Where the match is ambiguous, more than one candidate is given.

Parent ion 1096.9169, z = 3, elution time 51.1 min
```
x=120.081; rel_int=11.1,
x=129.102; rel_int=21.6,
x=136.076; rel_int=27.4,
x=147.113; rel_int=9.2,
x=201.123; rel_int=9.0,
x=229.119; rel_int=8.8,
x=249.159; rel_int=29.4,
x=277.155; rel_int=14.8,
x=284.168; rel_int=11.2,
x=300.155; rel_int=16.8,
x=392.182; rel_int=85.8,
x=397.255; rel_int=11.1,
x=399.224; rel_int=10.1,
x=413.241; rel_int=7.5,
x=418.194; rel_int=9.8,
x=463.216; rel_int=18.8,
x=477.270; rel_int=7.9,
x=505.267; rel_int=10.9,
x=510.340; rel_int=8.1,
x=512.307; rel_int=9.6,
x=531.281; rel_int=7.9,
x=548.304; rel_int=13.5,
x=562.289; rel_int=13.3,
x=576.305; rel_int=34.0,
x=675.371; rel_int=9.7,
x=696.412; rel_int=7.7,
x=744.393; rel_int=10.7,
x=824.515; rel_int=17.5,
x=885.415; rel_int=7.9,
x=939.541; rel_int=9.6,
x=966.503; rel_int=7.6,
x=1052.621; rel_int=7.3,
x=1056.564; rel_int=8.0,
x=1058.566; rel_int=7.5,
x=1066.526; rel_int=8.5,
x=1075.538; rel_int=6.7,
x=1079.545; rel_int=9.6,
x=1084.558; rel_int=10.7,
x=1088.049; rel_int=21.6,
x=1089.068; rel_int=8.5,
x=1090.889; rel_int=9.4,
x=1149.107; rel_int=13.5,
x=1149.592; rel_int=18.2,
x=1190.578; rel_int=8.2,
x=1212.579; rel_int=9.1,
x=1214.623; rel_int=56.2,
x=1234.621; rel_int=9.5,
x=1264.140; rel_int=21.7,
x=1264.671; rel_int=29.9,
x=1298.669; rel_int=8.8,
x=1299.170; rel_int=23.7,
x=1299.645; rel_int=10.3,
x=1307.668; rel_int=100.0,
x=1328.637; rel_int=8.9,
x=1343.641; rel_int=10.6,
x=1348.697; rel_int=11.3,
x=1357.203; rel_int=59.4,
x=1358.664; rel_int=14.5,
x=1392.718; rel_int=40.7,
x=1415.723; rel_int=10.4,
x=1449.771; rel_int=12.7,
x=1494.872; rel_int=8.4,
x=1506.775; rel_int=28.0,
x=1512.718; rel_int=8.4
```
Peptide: LYDLAVSVMEEESAEKELSLIDKWLLHK 99%
Modifications: none
Molecular formula: C149H238N34O47S
Error: +8.8 ppm
Intensity explained: 72%
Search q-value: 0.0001
Species: Methanococcus maripaludis
Observed mass: 3287.729 Da
Annotation:
```
x=120.081; rel_int=11.1; id=?,
x=129.102; rel_int=21.6; id=y1-H2O,
x=136.076; rel_int=27.4; id=imm Y,
x=147.113; rel_int=9.2; id=y1,
x=201.123; rel_int=9.0; id=int(LS),
x=229.119; rel_int=8.8; id=int(DL),
x=249.159; rel_int=29.4; id=a2,
x=277.155; rel_int=14.8; id=b2,
x=284.168; rel_int=11.2; id=y2,
x=300.155; rel_int=16.8; id=int(DLA),
x=392.182; rel_int=85.8; id=b3,
x=397.255; rel_int=11.1; id=y3,
x=399.224; rel_int=10.1; id=int(DLAV),
x=413.241; rel_int=7.5; id=?,
x=418.194; rel_int=9.8; id=?,
x=463.216; rel_int=18.8; id=int(YDLA),
x=477.270; rel_int=7.9; id=a4,
x=505.267; rel_int=10.9; id=b4,
x=510.340; rel_int=8.1; id=y4,
x=512.307; rel_int=9.6; id=?,
x=531.281; rel_int=7.9; id=?,
x=548.304; rel_int=13.5; id=a5,
x=562.289; rel_int=13.3; id=?,
x=576.305; rel_int=34.0; id=b5,
x=675.371; rel_int=9.7; id=b6,
x=696.412; rel_int=7.7; id=y5,
x=744.393; rel_int=10.7; id=b7-H2O,
x=824.515; rel_int=17.5; id=y6,
x=885.415; rel_int=7.9; id=?,
x=939.541; rel_int=9.6; id=y7,
x=966.503; rel_int=7.6; id=?,
x=1052.621; rel_int=7.3; id=y8,
x=1056.564; rel_int=8.0; id=?,
x=1058.566; rel_int=7.5; id=?,
x=1066.526; rel_int=8.5; id=?,
x=1075.538; rel_int=6.7; id=?,
x=1079.545; rel_int=9.6; id=?,
x=1084.558; rel_int=10.7; id=?,
x=1088.049; rel_int=21.6; id=?,
x=1089.068; rel_int=8.5; id=?,
x=1090.889; rel_int=9.4; id=p-H2O+++,
x=1149.107; rel_int=13.5; id=y19++,
x=1149.592; rel_int=18.2; id=?,
x=1190.578; rel_int=8.2; id=?,
x=1212.579; rel_int=9.1; id=?,
x=1214.623; rel_int=56.2; id=y20++,
x=1234.621; rel_int=9.5; id=?,
x=1264.140; rel_int=21.7; id=y21++,
x=1264.671; rel_int=29.9; id=?,
x=1298.669; rel_int=8.8; id=y22-H2O++,
x=1299.170; rel_int=23.7; id=y22-NH3++,
x=1299.645; rel_int=10.3; id=?,
x=1307.668; rel_int=100.0; id=y22++,
x=1328.637; rel_int=8.9; id=?,
x=1343.641; rel_int=10.6; id=?,
x=1348.697; rel_int=11.3; id=y23-NH3++,
x=1357.203; rel_int=59.4; id=y23++,
x=1358.664; rel_int=14.5; id=?,
x=1392.718; rel_int=40.7; id=y24++,
x=1415.723; rel_int=10.4; id=?,
x=1449.771; rel_int=12.7; id=?,
x=1494.872; rel_int=8.4; id=y12,
x=1506.775; rel_int=28.0; id=y26++,
x=1512.718; rel_int=8.4; id=?
```

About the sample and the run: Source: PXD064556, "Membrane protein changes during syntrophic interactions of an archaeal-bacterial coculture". The study's record names Nitratidesulfovibrio vulgaris str. Hildenborough and Methanococcus maripaludis S2. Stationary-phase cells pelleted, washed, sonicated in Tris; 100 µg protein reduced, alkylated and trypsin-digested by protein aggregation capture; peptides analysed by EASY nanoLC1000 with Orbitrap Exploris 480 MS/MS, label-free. Recorded for this sample: treatment: monoculture; material: whole cells; medium: CCMA medium, anaerobic, 37 °C; time: stationary phase. Proteolysis was carried out with trypsin. Instrument: Orbitrap Exploris 480; fragmentation: HCD.